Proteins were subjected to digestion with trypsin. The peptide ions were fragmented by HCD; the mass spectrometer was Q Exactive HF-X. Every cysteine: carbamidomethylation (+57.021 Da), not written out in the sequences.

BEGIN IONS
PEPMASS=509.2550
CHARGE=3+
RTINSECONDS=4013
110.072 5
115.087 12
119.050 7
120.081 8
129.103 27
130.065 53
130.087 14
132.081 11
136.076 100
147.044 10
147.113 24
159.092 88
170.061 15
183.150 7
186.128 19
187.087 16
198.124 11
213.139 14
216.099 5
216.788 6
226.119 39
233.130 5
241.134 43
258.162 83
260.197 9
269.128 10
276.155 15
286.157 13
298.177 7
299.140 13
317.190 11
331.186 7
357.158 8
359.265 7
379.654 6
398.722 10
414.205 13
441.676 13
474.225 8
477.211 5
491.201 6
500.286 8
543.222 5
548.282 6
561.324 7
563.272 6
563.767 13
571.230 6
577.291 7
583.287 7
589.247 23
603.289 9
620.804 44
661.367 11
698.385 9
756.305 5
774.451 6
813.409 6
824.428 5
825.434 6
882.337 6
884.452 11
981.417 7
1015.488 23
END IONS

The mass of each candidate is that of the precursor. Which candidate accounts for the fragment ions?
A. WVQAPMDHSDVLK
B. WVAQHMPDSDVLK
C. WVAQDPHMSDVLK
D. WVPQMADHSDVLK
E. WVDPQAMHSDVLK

Answer D: WVPQMADHSDVLK.

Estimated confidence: almost certain, 99%
Fragment assignments: 147.113 is y1+, 260.197 is y2+, 359.265 is y3+, 561.324 is y5+, 698.385 is y6+, 813.409 is y7+, 884.452 is y8+, 1015.488 is y9+, 620.804 is y11++, 414.205 is y11+++, 286.157 is b2+, 129.103 is y1-H2O+, 130.087 is y1-NH3+, 563.272 is y10-H2O++, 563.767 is y10-NH3++, 258.162 is a2+, 357.158 is internal PQM, 543.222 is internal PQMAD, 110.072 is imm(H), 159.092 is imm(W)